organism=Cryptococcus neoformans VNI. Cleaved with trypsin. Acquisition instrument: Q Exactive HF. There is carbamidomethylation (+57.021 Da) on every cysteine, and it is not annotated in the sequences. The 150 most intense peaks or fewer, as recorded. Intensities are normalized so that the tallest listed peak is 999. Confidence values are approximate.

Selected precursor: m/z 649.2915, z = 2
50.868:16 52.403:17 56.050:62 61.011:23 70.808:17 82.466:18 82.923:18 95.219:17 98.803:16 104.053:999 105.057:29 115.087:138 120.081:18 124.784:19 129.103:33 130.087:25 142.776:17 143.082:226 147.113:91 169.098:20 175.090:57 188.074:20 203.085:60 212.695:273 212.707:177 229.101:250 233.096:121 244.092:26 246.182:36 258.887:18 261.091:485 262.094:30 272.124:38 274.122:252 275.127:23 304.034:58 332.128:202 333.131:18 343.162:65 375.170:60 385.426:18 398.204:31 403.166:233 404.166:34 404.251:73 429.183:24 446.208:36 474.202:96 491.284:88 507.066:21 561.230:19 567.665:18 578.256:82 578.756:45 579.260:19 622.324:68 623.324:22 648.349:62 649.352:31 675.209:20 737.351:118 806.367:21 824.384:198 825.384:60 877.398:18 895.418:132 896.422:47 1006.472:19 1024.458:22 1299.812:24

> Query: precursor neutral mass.
The value is 1296.568 Da, the product of (m/z − 1.00728) and 2.

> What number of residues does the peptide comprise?
Length: 13 residues.

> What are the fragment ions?
147.113 -> y1 +K, 246.182 -> y2 +V, 404.251 -> y4 +GT, 491.284 -> y5 +S, 622.324 -> y6 +M, 737.351 -> y7 +D, 824.384 -> y8 +S, 895.418 -> y9 +A, 1024.458 -> y10 +E, 578.256 -> y11++ +M, 143.082 -> b2 +AA, 274.122 -> b3 +M, 403.166 -> b4 +E, 474.202 -> b5 +A, 561.230 -> b6 +S, 129.103 -> y1-H2O, 130.087 -> y1-NH3, 806.367 -> y8-H2O, 115.087 -> a2, 375.170 -> a4, 446.208 -> a5, 175.090 -> AM-CO internal, 203.085 -> AM internal, 233.096 -> ME-CO internal, 261.091 -> ME internal, 332.128 -> AME internal, 104.053 -> imm M, 105.057 -> imm M isotope, 262.094 -> ME internal isotope, 275.127 -> b3 isotope, 333.131 -> AME internal isotope, 404.166 -> b4 isotope, 578.756 -> y11++ isotope, 579.260 -> y11++ 2nd isotope, 623.324 -> y6 isotope, 825.384 -> y8 isotope, 896.422 -> y9 isotope

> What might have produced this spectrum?
AAMEASDMSGTVK
Est. probability: 99%

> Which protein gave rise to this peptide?
Peptidase M20 domain-containing protein 2 (CNAG_02226, J9VSK0), residues 146 to 158.

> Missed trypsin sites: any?
No site was missed.

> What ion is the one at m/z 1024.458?
The ion observed at m/z 1024.458 is y10. It represents the last 10 residues (EASDMSGTVK), charge 1+.